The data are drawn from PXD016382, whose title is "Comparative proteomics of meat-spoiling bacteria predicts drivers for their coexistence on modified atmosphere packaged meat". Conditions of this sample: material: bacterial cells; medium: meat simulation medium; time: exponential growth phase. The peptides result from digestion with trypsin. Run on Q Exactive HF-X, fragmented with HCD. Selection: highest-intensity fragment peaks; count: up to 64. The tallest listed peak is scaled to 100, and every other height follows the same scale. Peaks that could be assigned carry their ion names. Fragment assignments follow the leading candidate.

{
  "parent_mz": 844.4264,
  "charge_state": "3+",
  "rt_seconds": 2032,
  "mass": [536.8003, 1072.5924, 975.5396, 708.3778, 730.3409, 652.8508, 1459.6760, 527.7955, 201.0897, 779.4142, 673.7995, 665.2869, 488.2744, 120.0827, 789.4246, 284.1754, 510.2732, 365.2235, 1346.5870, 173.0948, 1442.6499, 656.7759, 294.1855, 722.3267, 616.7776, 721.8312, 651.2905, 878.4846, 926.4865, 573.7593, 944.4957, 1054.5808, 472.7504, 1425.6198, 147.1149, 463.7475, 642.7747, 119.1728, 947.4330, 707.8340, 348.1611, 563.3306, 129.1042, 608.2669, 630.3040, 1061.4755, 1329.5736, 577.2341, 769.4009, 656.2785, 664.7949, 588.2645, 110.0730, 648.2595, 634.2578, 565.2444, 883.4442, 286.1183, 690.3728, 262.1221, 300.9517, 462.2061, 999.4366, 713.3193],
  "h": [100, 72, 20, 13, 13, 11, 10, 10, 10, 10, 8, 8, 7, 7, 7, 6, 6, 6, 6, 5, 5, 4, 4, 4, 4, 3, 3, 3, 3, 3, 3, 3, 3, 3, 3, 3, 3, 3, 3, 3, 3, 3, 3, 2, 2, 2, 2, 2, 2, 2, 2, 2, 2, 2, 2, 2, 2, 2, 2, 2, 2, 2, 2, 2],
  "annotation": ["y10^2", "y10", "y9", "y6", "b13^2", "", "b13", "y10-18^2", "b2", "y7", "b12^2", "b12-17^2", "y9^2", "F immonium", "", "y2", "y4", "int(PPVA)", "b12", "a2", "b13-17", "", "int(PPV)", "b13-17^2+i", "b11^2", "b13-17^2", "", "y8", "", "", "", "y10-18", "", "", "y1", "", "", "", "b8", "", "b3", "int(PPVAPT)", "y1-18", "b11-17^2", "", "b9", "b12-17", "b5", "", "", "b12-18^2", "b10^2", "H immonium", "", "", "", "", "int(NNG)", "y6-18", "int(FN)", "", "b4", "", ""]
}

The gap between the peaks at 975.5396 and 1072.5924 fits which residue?
A difference of 97.0528 is observed; it matches proline (P), residue mass 97.0528.

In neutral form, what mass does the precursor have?
Subtract 1.00728 from the m/z and multiply the result by 3: 2530.257 Da.

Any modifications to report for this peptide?
No reportable modification.

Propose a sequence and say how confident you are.
AEFNDNKQNNGNIPPVAPTPEHK [almost certain, 99%]

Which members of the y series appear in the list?
y1, y2, y4, y6, y7, y8, y9 and y10.

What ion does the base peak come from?
m/z 536.8003 represents y10^2, namely the last 10 residues (PPVAPTPEHK), charge 2+.

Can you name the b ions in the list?
b2, b3, b4, b5, b8, b9, b10, b11, b12 and b13.